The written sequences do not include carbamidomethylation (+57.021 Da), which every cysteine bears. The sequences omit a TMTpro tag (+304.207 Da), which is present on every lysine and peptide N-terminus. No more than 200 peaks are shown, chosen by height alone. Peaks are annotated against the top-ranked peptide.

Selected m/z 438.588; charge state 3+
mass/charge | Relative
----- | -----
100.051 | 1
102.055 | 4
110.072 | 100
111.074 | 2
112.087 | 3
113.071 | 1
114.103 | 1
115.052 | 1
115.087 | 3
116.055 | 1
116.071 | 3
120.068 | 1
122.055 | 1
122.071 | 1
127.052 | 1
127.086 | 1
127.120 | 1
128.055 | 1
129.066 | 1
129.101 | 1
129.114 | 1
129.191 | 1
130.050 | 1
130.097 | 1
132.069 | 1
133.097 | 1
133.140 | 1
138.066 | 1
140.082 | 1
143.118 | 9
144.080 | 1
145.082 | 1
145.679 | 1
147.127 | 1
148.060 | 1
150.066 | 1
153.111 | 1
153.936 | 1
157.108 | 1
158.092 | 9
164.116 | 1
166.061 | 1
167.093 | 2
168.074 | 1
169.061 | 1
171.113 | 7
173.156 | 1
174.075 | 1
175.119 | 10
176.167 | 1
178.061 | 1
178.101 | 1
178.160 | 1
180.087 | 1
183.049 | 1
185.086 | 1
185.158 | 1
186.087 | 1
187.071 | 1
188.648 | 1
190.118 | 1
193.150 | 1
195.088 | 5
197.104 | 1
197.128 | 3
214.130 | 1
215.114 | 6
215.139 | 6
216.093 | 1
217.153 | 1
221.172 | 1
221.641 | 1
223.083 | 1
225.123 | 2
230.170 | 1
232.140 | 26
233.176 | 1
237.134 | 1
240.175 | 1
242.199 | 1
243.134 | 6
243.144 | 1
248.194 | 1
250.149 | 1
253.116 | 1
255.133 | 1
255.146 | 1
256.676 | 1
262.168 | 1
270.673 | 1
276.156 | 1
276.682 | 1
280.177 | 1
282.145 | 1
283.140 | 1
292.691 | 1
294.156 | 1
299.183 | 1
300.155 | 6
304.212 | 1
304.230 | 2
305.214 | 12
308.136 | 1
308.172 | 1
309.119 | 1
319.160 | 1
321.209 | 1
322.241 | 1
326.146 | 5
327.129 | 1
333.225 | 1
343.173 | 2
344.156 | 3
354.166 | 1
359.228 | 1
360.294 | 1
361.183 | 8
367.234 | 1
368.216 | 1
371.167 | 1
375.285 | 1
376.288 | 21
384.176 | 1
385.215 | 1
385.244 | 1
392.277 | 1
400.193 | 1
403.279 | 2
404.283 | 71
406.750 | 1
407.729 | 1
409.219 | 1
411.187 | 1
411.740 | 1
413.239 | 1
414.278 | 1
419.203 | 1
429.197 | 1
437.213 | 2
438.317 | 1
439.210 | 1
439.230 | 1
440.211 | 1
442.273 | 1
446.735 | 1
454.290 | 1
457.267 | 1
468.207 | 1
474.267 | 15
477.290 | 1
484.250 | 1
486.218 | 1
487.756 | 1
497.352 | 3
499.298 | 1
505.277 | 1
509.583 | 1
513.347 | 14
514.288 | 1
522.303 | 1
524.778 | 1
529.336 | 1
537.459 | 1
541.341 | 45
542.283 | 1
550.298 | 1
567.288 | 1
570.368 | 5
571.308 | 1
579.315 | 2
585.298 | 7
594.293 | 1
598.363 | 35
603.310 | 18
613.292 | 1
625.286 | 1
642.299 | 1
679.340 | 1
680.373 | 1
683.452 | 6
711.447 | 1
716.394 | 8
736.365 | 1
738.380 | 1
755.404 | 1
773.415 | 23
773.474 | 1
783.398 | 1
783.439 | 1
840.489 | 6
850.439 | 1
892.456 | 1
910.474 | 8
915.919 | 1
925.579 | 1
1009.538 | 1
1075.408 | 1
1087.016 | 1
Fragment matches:
102.06 → immonium E
110.07 → immonium H
111.07 → immonium H 13C
112.09 → immonium R-NH3
127.12 → reporter
129.11 → immonium R
133.14 → reporter
143.12 → int(GL-CO)
157.11 → y1-H2O
158.09 → y1-NH3
167.09 → int(HG-CO)
169.06 → int(EG-H2O)
171.11 → int(GL)
175.12 → y1
187.07 → int(EG)
195.09 → int(HG)
214.13 → y2-H2O
215.11 → y2-NH3
215.14 → int(LE-CO)
225.12 → int(LE-H2O)
232.14 → y2
243.13 → int(LE)
262.17 → b2-H2O(2+)
282.15 → int(GLE-H2O)
300.16 → int(GLE)
305.21 → cleaved tag
308.17 → int(HGL)
343.17 → y3-H2O
344.16 → y3-NH3
361.18 → y3
376.29 → a1
404.28 → b1
411.74 → b5-H2O(2+)
413.24 → int(GLEI)
429.20 → int(EIEG)
437.21 → int(HGLE)
446.74 → y8-H2O(2+)
474.27 → y4
477.29 → b6(2+)
513.35 → a2
541.34 → b2
570.37 → a3
585.30 → y5-H2O
598.36 → b3
603.31 → y5
683.45 → a4
711.45 → b4
716.39 → y6
755.40 → y7-H2O
773.42 → y7
840.49 → b5
892.46 → y8-H2O
910.47 → y8
Suggested sequence: VHGLEIEGR, near certain
Molecular formula: C51[13C]7H97N15[15N]2O17
Backbone bonds with an ion: 8 of 8
From protein: Mitochondrial amidoxime-reducing component 1 (MTARC1, Q5VT66)
Order not shown by the fragments: none

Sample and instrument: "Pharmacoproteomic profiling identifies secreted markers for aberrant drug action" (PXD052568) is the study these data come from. The sample was sourced from Homo sapiens. The digesting enzyme was trypsin.